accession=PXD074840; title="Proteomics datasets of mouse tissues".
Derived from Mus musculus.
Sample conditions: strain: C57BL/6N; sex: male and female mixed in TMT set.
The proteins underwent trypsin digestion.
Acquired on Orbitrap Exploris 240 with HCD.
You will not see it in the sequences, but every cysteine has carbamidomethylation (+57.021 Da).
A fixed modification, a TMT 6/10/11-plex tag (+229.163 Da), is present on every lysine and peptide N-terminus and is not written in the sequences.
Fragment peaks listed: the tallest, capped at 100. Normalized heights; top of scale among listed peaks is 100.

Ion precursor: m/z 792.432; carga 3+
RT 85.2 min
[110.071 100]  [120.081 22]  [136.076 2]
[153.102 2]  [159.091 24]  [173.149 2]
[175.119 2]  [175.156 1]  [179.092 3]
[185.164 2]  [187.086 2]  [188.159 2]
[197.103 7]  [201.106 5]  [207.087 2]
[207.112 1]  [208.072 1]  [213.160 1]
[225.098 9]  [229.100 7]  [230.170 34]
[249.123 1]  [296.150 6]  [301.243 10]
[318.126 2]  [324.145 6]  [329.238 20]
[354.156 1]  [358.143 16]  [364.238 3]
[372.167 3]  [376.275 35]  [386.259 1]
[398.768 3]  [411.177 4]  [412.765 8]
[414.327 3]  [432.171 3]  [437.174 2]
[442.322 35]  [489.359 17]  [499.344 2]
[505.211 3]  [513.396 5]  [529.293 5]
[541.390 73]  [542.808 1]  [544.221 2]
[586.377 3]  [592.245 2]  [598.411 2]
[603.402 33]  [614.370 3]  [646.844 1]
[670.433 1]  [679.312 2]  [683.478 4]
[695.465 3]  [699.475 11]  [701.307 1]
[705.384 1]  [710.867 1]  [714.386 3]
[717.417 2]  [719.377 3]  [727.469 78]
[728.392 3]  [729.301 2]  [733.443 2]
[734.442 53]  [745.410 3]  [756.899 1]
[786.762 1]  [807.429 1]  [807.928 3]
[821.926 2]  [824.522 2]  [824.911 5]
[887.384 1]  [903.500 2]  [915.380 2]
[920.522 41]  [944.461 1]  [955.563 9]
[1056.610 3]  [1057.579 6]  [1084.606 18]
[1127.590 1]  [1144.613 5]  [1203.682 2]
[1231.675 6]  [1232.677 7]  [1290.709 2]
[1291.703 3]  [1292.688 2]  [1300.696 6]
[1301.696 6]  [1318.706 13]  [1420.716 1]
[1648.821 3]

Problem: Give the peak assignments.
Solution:
| m/z | ion |
|---|---|
| 376.275 | y1 +K |
| 489.359 | y2 +I |
| 603.402 | y3 +N |
| 734.442 | y4 +M |
| 920.522 | y5 +W |
| 1057.579 | y6 +H |
| 529.293 | y6(2+) |
| 1144.613 | y7 +S |
| 1420.716 | y9 +EF |
| 710.867 | y9(2+) |
| 1648.821 | y11 +PM |
| 824.911 | y11(2+) |
| 329.238 | b1 +V |
| 442.322 | b2 +L |
| 541.390 | b3 +V |
| 727.469 | b4 +W |
| 824.522 | b5 +P |
| 955.563 | b6 +M |
| 1084.606 | b7 +E |
| 1231.675 | b8 +F |
| 1318.706 | b9 +S |
| 728.392 | b10(2+) +H |
| 586.377 | y3-17 |
| 717.417 | y4-17 |
| 903.500 | y5-17 |
| 1127.590 | y7-17 |
| 1300.696 | b9-18 |
| 719.377 | b10-18(2+) |
| 301.243 | a1 |
| 414.327 | a2 |
| 513.396 | a3 |
| 699.475 | a4 |
| 1056.610 | a7 |
| 1203.682 | a8 |
| 1290.709 | a9 |
| 786.762 | precursor-17(3+) |
| 185.164 | int LV-28 |
| 197.103 | int SH-28 |
| 201.106 | int PM-28 |
| 207.087 | int SH-18 |
| 213.160 | int LV |
| 225.098 | int SH |
| 229.100 | int PM |
| 296.150 | int HW-28 |
| 318.126 | int WM |
| 324.145 | int HW |
| 354.156 | int FSH-18 |
| 358.143 | int PME |
| 372.167 | int FSH |
| 411.177 | int SHW |
| 432.171 | int WMN |
| 505.211 | int PMEF |
| 544.221 | int WPME |
| 592.245 | int PMEFS |
| 729.301 | int PMEFSH |
| 110.071 | H immonium |
| 120.081 | F immonium |
| 159.091 | W immonium |
| 230.170 | intact tag |
| 1232.677 | b8 13C |
| 1291.703 | a9 13C |
| 1301.696 | b9-18 13C |

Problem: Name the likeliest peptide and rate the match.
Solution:
1. VLVWPMEFSHWMNIK (confidence 99%)